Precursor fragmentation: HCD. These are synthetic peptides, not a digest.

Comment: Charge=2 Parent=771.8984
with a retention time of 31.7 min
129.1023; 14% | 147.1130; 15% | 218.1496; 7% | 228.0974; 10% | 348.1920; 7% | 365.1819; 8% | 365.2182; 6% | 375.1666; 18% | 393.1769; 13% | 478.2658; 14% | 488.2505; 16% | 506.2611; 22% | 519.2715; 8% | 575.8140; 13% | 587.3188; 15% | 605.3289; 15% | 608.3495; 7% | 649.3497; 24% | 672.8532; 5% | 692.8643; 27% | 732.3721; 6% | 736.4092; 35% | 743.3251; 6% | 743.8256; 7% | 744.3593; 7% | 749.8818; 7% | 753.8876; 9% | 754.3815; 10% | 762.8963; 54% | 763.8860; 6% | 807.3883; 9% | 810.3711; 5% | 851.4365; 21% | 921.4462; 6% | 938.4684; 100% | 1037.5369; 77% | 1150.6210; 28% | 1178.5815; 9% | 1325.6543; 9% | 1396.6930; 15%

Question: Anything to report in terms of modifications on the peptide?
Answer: No modification to report.

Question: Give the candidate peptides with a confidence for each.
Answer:
1. GTSFLVSDQSRFAK (confidence 99%)

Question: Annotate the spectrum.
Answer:
147.1130	y1
218.1496	y2
365.2182	y3
608.3495	y5
736.4092	y6
851.4365	y7
938.4684	y8
1037.5369	y9
519.2715	y9++
1150.6210	y10
575.8140	y10++
649.3497	y11++
692.8643	y12++
393.1769	b4
506.2611	b5
605.3289	b6
807.3883	b8
1178.5815	b11
1325.6543	b12
1396.6930	b13
129.1023	y1-H2O
348.1920	y3-NH3
921.4462	y8-NH3
228.0974	b3-H2O
375.1666	b4-H2O
488.2505	b5-H2O
587.3188	b6-H2O
365.1819	a4
478.2658	a5
762.8963	precursor-H2O++

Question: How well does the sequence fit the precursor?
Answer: Against the calculated m/z of 771.8992, the error is -1.0 ppm.

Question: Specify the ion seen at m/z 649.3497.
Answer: That peak, m/z 649.3497, is y11++: the last 11 residues (FLVSDQSRFAK), charge 2+.

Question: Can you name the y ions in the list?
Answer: y1, y2, y3, y5, y6, y7, y8, y9, y10, y11 and y12.

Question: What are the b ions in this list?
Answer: b4, b5, b6, b8, b11, b12 and b13.